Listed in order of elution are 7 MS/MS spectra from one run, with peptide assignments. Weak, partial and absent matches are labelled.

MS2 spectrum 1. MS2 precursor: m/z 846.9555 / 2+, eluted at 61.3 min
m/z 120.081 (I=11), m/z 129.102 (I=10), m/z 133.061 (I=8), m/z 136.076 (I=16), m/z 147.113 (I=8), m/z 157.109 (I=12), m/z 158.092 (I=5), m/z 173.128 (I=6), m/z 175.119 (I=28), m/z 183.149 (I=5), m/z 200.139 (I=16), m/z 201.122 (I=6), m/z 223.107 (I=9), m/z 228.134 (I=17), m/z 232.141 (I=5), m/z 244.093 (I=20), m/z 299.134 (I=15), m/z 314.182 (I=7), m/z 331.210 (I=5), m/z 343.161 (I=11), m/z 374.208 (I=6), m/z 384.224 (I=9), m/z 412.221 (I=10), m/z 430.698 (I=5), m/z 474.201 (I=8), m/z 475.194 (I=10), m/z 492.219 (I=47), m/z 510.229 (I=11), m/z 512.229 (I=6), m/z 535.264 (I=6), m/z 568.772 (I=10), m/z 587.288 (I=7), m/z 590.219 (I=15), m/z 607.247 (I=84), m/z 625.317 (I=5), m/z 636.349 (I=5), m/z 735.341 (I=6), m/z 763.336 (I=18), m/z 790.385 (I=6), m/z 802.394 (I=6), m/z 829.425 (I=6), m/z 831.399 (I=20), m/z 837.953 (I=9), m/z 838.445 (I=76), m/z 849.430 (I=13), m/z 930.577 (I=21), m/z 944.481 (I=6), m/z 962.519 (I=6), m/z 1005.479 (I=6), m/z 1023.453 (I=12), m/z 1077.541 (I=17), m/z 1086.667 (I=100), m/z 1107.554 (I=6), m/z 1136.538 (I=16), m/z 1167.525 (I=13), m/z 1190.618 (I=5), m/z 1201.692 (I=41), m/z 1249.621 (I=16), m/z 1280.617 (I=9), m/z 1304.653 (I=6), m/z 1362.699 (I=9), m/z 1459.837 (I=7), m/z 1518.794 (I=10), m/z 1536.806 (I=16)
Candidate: no reliable match

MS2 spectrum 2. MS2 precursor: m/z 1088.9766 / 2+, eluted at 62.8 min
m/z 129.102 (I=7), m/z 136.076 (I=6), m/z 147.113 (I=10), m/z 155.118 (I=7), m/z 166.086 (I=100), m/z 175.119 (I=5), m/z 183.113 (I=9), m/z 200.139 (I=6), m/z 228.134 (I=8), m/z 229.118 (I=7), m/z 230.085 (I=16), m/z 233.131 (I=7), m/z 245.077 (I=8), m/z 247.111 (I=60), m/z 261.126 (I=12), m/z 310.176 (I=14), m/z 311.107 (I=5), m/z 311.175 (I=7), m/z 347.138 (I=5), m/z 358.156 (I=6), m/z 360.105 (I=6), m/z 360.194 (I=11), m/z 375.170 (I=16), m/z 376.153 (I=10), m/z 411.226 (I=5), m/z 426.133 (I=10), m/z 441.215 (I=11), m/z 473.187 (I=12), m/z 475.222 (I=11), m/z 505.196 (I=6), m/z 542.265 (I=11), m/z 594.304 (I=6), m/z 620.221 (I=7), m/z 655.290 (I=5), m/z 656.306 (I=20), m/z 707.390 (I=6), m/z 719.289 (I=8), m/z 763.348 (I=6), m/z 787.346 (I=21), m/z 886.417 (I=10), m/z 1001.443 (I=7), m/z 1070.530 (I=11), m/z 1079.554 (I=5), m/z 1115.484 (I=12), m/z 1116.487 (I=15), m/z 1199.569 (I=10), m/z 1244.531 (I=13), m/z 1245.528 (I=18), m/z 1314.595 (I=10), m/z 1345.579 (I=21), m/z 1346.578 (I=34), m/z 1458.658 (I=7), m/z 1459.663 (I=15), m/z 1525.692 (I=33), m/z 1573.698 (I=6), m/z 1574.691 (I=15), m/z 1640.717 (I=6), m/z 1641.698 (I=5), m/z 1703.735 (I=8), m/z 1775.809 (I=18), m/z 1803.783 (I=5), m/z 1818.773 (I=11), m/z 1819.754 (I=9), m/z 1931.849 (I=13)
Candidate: VM[+15.9949]LDEDLTEN[+0.9840]DVMNVMYK at M+1
P(correct): 45%
Close rivals: VM[+15.9949]LDEDLTENDVMN[+0.9840]VMYK at M+1, 40%
Annotation for the leading candidate: 147.11: y1 | 310.18: y2 | 441.22: y3 | 247.11: b2 | 360.19: b3 | 475.22: b4 | 719.29: b6 | 129.10: y1-H2O | 183.11: b2-CH4SO | 411.23: b4-CH4SO | 655.29: b6-CH4SO | 136.08: imm. Y

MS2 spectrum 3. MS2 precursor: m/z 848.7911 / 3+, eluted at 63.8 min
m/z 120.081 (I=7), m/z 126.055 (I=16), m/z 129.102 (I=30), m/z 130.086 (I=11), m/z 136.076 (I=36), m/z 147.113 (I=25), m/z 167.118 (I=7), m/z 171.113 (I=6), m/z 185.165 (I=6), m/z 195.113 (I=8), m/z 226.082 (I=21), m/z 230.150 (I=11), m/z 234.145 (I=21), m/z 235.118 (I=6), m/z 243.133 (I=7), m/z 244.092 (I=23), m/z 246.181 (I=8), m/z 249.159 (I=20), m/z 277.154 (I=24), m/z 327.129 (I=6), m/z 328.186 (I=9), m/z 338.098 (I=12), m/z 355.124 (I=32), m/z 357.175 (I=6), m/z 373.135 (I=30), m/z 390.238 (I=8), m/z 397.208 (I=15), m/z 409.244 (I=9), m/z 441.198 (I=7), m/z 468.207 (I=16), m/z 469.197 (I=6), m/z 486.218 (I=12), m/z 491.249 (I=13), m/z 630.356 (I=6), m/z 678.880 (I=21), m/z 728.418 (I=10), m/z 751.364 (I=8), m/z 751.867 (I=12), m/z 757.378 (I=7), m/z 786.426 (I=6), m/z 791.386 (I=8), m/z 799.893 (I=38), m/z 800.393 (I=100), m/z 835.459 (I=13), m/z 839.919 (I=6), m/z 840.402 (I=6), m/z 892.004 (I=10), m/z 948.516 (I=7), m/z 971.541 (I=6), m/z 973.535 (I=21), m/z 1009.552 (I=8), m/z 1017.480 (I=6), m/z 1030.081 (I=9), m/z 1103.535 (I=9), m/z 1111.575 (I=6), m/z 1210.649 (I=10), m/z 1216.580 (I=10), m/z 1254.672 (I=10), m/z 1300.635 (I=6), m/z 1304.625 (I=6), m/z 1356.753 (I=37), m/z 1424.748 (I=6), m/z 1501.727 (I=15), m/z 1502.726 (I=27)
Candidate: ENELIYIVDVPHLK[+14.0157]EETVYVK
P(correct): 55%
Close rivals: ENELIYIVDVPHLKE[+14.0157]ETVYVK, 20%; ENELIYIVDVPHLKEE[+14.0157]TVYVK, 15%
The peaks do not settle the modification site.
Annotation for the leading candidate: 147.11: y1 | 246.18: y2 | 409.24: y3 | 1009.55: y8 | 630.36: y10^2 | 1356.75: y11 | 678.88: y11^2 | 728.42: y12^2 | 835.46: y14^2 | 892.00: y15^2 | 973.54: y16^2 | 1030.08: y17^2 | 244.09: b2 | 373.14: b3 | 486.22: b4 | 129.10: y1-H2O | 130.09: y1-NH3 | 226.08: b2-H2O | 355.12: b3-H2O | 468.21: b4-H2O | 469.20: b4-NH3 | 328.19: internal IVD | 357.18: internal NEL | 390.24: internal LIY | 491.25: internal YIVD | 136.08: imm. Y

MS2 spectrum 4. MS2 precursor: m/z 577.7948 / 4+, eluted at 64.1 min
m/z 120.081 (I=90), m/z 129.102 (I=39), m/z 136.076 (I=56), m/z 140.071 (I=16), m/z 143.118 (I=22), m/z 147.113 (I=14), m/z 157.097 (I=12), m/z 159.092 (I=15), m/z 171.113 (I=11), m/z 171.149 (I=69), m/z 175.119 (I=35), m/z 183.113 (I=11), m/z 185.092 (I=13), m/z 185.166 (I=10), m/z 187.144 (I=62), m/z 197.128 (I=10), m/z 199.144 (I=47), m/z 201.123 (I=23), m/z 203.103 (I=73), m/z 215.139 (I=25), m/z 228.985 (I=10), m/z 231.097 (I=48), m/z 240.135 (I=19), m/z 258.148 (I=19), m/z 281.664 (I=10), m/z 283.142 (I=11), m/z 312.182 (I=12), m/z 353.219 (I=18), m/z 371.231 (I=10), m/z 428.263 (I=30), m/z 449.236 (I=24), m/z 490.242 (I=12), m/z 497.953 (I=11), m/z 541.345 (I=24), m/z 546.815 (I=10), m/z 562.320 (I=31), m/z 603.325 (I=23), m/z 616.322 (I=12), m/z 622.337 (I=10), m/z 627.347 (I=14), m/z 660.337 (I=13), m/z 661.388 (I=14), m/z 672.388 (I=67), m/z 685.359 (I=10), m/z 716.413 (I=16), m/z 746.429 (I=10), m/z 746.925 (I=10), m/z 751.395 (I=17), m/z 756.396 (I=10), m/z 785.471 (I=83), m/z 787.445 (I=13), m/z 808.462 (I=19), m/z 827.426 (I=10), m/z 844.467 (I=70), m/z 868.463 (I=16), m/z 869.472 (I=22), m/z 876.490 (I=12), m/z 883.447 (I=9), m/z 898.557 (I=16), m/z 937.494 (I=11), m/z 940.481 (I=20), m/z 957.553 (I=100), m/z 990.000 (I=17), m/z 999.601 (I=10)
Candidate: TEVD[+14.0157]EEEAK[+14.0157]QALEFVLHHR
P(correct): 20%
Close rivals: TEVDE[+14.0157]EEAK[+14.0157]QALEFVLHHR, 10%; TEVDEE[+14.0157]EAK[+14.0157]QALEFVLHHR, 10%; TEVDEEE[+14.0157]AK[+14.0157]QALEFVLHHR, 10%
The peaks do not settle the modification site.
Annotation for the leading candidate: 175.12: y1 | 449.24: y3 | 562.32: y4 | 281.66: y4^2 | 661.39: y5 | 808.46: y6 | 937.49: y7 | 990.00: y16^2 | 660.34: y16^3 | 231.10: b2 | 203.10: a2 | 120.08: imm. F

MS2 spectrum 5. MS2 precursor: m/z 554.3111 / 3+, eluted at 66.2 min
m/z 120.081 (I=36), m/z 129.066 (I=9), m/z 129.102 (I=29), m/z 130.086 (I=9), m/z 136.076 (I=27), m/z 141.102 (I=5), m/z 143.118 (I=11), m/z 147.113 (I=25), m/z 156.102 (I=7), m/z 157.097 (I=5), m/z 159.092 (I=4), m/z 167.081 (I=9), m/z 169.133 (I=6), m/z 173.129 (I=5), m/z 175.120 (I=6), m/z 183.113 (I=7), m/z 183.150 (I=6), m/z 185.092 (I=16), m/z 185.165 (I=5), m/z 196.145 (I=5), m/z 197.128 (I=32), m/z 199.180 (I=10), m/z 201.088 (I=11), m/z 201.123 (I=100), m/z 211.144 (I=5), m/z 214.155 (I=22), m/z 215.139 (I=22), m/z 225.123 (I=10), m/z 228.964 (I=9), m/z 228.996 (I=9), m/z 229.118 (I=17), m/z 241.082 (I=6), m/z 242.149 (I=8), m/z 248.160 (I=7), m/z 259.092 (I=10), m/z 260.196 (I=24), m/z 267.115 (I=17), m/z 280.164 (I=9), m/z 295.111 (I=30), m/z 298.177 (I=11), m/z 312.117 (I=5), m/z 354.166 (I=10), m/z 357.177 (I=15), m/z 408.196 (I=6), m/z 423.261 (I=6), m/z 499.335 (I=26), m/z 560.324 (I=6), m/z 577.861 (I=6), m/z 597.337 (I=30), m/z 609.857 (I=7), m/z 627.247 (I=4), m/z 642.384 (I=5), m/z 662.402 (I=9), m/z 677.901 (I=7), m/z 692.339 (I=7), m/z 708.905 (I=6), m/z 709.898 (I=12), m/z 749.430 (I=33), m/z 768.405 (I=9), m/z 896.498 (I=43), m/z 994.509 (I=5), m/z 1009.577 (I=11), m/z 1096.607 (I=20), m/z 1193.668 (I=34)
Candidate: unassigned

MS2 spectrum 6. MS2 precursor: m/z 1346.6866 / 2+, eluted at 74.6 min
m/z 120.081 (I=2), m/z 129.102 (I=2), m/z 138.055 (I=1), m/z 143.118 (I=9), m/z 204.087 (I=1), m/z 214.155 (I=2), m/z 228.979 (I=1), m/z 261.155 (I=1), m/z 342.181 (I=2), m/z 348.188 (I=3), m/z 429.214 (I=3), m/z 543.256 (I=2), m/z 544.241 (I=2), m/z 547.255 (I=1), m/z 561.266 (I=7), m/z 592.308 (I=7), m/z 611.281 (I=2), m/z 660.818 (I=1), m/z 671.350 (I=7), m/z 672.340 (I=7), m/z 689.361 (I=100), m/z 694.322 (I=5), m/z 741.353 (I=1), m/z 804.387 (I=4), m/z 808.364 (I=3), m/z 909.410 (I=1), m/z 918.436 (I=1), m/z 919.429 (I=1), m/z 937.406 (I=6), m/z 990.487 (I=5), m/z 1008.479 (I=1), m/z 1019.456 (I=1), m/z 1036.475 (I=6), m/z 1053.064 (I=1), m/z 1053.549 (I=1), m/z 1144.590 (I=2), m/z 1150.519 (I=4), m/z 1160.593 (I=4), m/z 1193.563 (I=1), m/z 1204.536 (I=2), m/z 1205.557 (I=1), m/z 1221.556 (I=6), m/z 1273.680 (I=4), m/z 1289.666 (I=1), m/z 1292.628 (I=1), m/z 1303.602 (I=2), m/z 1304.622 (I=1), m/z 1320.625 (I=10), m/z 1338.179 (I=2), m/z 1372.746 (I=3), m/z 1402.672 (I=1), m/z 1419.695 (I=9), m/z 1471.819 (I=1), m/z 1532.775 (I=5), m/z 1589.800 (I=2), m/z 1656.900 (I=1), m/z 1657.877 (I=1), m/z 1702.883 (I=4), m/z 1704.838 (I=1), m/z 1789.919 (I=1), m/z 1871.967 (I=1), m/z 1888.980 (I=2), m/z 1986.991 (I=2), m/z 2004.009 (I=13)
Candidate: DSMAK[+14.0157]FNEVNAVVLGISVDPPFSNK
P(correct): 40%
Close rivals: D[+14.0157]SMAKFNEVNAVVLGISVDPPFSNK, 25%; DSMAK[+14.0157]FNEVNAVVIGISVDPPFSNK, 20%
Annotation for the leading candidate: 261.16: y2 | 348.19: y3 | 592.31: y5 | 689.36: y6 | 804.39: y7 | 990.49: y9 | 1160.59: y11 | 1273.68: y12 | 1372.75: y13 | 1471.82: y14 | 1656.90: y16 | 547.26: b5 | 694.32: b6 | 808.36: b7 | 937.41: b8 | 1036.48: b9 | 1150.52: b10 | 1221.56: b11 | 1320.63: b12 | 660.82: b12^2 | 1419.70: b13 | 1532.78: b14 | 1589.80: b15 | 1702.88: b16 | 1789.92: b17 | 1888.98: b18 | 2004.01: b19 | 129.10: y1-H2O | 671.35: y6-H2O | 672.34: y6-NH3 | 1019.46: b9-NH3 | 1204.54: b11-NH3 | 1303.60: b12-NH3 | 1402.67: b13-NH3 | 1871.97: b18-NH3 | 1986.99: b19-NH3 | 909.41: a8 | 1008.48: a9 | 1193.56: a11 | 1292.63: a12 | 1338.18: p-NH3^2 | 214.16: internal AK[+14.0157] | 342.18: internal PPF | 429.21: internal PPFS | 543.26: internal PPFSN | 120.08: imm. F

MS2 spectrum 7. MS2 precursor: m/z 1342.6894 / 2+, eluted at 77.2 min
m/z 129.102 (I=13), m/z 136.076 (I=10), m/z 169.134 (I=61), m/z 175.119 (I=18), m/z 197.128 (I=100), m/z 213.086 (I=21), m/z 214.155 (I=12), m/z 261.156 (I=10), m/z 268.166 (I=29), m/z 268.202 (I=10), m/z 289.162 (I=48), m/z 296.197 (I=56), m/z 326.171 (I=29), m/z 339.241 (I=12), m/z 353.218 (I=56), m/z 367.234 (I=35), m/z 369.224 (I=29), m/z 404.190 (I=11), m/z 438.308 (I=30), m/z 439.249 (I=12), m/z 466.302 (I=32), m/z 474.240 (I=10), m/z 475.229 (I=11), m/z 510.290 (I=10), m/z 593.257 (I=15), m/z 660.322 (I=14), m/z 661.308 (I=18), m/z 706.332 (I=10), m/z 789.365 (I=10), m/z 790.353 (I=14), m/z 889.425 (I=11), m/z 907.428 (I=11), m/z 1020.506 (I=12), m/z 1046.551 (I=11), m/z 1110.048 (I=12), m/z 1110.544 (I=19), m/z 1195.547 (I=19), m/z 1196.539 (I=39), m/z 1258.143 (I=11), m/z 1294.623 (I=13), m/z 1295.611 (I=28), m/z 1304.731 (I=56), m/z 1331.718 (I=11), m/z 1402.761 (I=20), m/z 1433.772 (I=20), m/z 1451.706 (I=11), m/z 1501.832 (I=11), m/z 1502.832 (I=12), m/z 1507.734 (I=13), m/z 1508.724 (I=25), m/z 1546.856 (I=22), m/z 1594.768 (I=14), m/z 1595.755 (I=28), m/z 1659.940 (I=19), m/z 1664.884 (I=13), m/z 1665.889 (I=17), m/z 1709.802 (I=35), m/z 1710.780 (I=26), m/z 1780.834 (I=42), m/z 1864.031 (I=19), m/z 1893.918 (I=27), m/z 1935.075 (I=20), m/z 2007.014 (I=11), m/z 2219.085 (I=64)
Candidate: GIPVVPDILANSGGVVGSYVEWAN[+0.9840]NR
P(correct): 95%
Calculated monoisotopic mass: 2683.3606 Da
Annotation: 175.12: y1 | 289.16: y2 | 404.19: y3 | 475.23: y4 | 661.31: y5 | 790.35: y6 | 889.43: y7 | 1196.54: y10 | 1295.61: y11 | 1451.71: y13 | 1508.72: y14 | 1595.76: y15 | 1709.80: y16 | 1780.83: y17 | 1893.92: y18 | 2007.01: y19 | 2219.09: y21 | 1110.05: y21^2 | 268.17: b3 | 367.23: b4 | 466.30: b5 | 789.37: y15-H2O^2 | 339.24: a4 | 438.31: a5 | 296.20: internal PVV | 326.17: internal PDI | 136.08: imm. Y | 1110.54: y21^2 isotope

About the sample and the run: Conditions of this sample: organism: Metallosphaera javensis and Candidatus Micrarchaeota ARM-1; material: whole cells; treatment: co-culture with symbiont ARM-1. Peptides were generated by digestion with trypsin. The instrument was Orbitrap Exploris 480, and the fragmentation method was HCD.